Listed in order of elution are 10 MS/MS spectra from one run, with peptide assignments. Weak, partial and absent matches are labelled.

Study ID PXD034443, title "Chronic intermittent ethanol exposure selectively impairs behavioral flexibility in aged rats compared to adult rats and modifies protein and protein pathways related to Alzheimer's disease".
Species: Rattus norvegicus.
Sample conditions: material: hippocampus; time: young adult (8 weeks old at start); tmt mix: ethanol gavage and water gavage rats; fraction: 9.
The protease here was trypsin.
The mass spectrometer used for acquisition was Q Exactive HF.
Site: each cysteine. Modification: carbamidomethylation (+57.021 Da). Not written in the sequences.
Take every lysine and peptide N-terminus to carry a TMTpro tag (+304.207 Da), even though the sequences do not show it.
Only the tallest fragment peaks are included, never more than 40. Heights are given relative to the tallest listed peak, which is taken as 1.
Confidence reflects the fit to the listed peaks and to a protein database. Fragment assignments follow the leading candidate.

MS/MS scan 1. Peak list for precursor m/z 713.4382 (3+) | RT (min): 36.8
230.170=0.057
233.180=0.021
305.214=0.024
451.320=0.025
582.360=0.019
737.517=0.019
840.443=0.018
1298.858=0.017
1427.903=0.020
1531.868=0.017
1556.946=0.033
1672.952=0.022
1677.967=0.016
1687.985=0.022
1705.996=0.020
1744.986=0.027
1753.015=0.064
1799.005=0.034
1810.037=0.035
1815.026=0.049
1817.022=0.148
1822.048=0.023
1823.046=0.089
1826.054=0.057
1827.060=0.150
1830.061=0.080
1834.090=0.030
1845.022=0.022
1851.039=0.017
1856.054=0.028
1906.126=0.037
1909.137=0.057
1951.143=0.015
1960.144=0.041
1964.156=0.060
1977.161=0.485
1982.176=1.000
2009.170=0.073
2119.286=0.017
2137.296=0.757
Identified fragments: 451.320 = y1 +K; 582.360 = y2 +M; 840.443 = y4 +EE; 737.517 = b1 +K; 1298.858 = b3 +KE; 1427.903 = b4 +E; 1556.946 = b5 +E; 1687.985 = b6 +M; 305.214 = whole tag
Matches:
1) KKEEEMK (60%)
2) KEKEEMK (30%)
Different peptides fit this precursor.

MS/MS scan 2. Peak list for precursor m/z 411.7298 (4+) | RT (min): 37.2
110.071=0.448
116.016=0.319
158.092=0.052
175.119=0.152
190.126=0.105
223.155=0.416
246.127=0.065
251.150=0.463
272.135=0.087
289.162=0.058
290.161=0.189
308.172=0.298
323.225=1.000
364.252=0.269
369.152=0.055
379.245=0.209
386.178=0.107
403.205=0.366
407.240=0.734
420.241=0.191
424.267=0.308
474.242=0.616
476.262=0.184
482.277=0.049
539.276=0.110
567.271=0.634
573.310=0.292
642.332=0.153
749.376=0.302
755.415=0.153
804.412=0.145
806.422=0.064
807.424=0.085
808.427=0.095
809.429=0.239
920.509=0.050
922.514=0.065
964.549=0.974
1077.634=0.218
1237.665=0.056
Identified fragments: 175.119 = y1 +R; 289.162 = y2 +N; 403.205 = y3 +N; 474.242 = y4 +A; 573.310 = y5 +V; 158.092 = y1-NH3; 272.135 = y2-NH3; 386.178 = y3-NH3; 642.332 = y6-H2O; 755.415 = y7-H2O; 110.071 = imm(H)
Matches:
1) HLGVCISVANNR (55%)
2) HIGVCISVANNR (35%)
The sequence fits with Ile and with Leu.

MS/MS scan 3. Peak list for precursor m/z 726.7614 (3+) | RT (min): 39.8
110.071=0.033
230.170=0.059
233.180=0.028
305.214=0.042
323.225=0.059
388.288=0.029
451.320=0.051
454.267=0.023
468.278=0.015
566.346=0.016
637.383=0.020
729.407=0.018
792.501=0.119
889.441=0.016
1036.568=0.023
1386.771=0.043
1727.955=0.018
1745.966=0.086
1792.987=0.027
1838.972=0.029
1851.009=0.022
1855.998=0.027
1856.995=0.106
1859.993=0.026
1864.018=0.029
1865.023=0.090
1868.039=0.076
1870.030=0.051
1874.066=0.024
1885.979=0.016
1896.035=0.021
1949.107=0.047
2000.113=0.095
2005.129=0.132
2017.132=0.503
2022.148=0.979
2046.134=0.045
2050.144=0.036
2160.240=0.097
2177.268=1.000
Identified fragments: 451.320 = y1 +K; 792.501 = y4 +ANR; 454.267 = y5²⁺ +D; 1036.568 = y6 +E; 468.278 = b1 +Y; 1386.771 = b6; 729.407 = b7²⁺ +A; 1727.955 = b9 +NR; 305.214 = whole tag
Matches:
1) YLKEEDANRK (90%)

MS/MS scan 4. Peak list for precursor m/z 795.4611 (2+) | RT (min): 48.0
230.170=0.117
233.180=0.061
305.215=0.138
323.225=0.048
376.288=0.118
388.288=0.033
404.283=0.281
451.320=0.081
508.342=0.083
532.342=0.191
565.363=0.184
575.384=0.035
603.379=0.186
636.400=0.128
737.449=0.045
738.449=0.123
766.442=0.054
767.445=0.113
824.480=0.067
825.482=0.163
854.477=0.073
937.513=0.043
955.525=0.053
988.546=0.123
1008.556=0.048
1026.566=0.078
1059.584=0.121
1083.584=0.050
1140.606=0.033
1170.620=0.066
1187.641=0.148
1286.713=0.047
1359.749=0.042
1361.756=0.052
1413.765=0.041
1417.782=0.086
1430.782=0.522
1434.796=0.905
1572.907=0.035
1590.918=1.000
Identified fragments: 451.320 = y1 +K; 508.342 = y2 +G; 565.363 = y3 +G; 636.400 = y4 +A; 737.449 = y5 +T; 824.480 = y6 +S; 404.283 = b1 +V; 532.342 = b2 +Q; 603.379 = b3 +A; 766.442 = b4 +Y; 376.288 = a1; 575.384 = a3; 738.449 = a4; 305.215 = whole tag
Matches:
1) VQAYSTAGGK (99%)

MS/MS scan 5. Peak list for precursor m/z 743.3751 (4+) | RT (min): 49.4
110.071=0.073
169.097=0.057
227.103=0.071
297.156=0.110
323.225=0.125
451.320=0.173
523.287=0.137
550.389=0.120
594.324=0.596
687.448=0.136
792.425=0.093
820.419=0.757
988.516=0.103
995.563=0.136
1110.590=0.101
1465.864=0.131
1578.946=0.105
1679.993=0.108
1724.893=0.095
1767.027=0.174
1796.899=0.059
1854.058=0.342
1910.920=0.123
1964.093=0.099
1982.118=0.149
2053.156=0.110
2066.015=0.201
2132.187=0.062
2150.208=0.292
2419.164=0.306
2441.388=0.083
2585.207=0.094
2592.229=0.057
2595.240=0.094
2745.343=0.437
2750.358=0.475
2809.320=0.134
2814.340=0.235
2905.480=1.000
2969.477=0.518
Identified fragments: 995.563 = y5; 1110.590 = y6 +D; 1724.893 = y11; 2066.015 = y14 +PED; 1796.899 = b13-CH4SO
Matches:
1) M[Oxidation]VPQEPEDRLETDDQEMKR (60%)
2) other (40%)

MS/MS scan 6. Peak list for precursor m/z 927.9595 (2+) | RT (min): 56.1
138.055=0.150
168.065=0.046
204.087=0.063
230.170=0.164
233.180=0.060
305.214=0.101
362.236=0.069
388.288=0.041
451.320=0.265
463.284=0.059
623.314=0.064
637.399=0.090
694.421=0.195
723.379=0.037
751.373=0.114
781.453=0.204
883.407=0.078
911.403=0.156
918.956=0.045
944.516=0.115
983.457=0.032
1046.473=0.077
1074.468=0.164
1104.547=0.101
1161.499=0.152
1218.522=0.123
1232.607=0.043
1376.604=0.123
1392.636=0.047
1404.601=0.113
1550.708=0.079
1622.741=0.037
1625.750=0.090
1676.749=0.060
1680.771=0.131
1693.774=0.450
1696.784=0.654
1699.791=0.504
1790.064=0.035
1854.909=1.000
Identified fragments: 451.320 = y1 +K; 637.399 = y2 +W; 694.421 = y3 +G; 781.453 = y4 +S; 944.516 = y5 +Y; 1104.547 = y6 +C; 1232.607 = y7 +Q; 1392.636 = y8 +C; 362.236 = b1 +G; 463.284 = b2 +T; 623.314 = b3 +C; 751.373 = b4 +Q; 911.403 = b5 +C; 1074.468 = b6 +Y; 1161.499 = b7 +S; 1218.522 = b8 +G; 1404.601 = b9 +W; 723.379 = a4; 883.407 = a5; 1046.473 = a6; 1376.604 = a9; 918.956 = precursor-H2O²⁺; 1854.909 = precursor; 305.214 = whole tag
Matches:
1) GTCQCYSGWK (99%)

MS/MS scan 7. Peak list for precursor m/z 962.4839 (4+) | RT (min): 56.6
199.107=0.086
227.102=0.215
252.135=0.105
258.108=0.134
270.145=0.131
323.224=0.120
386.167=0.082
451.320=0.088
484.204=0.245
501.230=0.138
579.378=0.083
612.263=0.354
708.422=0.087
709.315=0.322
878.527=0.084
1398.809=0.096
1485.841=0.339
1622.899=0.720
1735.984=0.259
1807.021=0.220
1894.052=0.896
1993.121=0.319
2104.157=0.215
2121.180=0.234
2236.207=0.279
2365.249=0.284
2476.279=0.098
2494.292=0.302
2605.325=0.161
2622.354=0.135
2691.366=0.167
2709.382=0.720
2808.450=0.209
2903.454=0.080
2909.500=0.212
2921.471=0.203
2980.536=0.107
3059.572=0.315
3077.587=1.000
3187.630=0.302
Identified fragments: 451.320 = y1 +K; 579.378 = y2 +Q; 708.422 = y3 +E; 878.527 = y5 +GL
Matches:
1) SAPEQEQPATVSQEEDQVSAIHSSEGLEQK (60%)
2) other (40%)

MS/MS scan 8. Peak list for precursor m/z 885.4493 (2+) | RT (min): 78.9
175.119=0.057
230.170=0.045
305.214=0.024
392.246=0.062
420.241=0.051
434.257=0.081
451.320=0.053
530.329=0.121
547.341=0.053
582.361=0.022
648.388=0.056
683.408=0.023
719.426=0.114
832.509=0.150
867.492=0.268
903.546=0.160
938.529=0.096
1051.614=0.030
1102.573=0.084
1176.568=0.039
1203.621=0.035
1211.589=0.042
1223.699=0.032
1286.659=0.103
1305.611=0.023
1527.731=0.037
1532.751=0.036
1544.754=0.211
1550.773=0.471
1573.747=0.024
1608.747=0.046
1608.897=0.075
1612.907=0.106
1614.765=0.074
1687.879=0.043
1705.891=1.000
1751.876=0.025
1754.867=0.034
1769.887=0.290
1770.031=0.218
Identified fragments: 175.119 = y1 +R; 530.329 = y4 +EIL; 1102.573 = y9; 1203.621 = y10 +T; 420.241 = b1 +D; 1286.659 = y11-CH4SO; 1176.568 = b8-CH4SO; 1305.611 = b9-CH4SO; 392.246 = a1; 1769.887 = precursor; 305.214 = whole tag
Matches:
1) DM[Oxidation]TSEQLDEILR (90%)
Another precursor seems to contribute: EITALAPSTMK (2+, m/z 885.52): 451.320 = y1; 547.341 = b2; 582.361 = y2; 648.388 = b3; 683.408 = y3; 719.426 = b4; 832.509 = b5; 867.492 = y5; 903.546 = b6; 938.529 = y6; 1051.614 = y7; 1223.699 = y9

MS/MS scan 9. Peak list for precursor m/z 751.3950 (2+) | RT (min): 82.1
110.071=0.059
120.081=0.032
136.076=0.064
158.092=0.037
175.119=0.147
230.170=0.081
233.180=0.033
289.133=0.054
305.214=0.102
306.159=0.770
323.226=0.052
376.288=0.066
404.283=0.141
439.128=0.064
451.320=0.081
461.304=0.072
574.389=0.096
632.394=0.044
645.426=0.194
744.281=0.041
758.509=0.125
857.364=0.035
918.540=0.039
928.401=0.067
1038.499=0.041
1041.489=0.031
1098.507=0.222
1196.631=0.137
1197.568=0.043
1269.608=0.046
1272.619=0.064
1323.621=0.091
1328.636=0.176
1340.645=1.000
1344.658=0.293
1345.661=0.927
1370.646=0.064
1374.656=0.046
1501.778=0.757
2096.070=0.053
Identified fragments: 175.119 = y1 +R; 306.159 = y2 +M; 744.281 = y5 +CYD; 857.364 = y6 +I; 928.401 = y7 +A; 1041.489 = y8 +L; 1098.507 = y9 +G; 404.283 = b1 +V; 461.304 = b2 +G; 574.389 = b3 +L; 645.426 = b4 +A; 758.509 = b5 +I; 918.540 = b6 +C; 1196.631 = b8 +YD; 158.092 = y1-NH3; 289.133 = y2-NH3; 376.288 = a1; 1501.778 = precursor; 439.128 = internal-CYD; 136.076 = imm(Y); 305.214 = whole tag
Matches:
1) VGLAICYDMR (99%)

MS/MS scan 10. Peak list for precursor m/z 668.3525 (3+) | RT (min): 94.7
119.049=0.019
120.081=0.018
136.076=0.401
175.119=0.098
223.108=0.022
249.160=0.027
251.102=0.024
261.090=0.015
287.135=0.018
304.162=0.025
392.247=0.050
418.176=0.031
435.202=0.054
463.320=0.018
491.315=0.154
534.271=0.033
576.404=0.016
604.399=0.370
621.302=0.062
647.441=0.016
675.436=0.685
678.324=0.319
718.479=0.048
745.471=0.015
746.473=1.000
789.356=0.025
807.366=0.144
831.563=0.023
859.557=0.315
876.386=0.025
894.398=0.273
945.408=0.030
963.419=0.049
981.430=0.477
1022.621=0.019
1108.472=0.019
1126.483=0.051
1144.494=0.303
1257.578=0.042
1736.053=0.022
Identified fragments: 175.119 = y1 +R; 304.162 = y2 +E; 435.202 = y3 +M; 534.271 = y4 +V; 621.302 = y5 +S; 678.324 = y6 +G; 807.366 = y7 +E; 894.398 = y8 +S; 981.430 = y9 +S; 1144.494 = y10 +Y; 1257.578 = y11 +L; 392.247 = b1 +S; 491.315 = b2 +V; 604.399 = b3 +L; 675.436 = b4 +A; 746.473 = b5 +A; 859.557 = b6 +L; 1022.621 = b7 +Y; 287.135 = y2-NH3; 418.176 = y3-NH3; 789.356 = y7-H2O; 876.386 = y8-H2O; 963.419 = y9-H2O; 1126.483 = y10-H2O; 463.320 = a2; 576.404 = a3; 647.441 = a4; 718.479 = a5; 831.563 = a6; 223.108 = internal-YS-CO; 251.102 = internal-YS; 261.090 = internal-ME; 136.076 = imm(Y)
Matches:
1) SVLAALYSSEGSVMER (99%)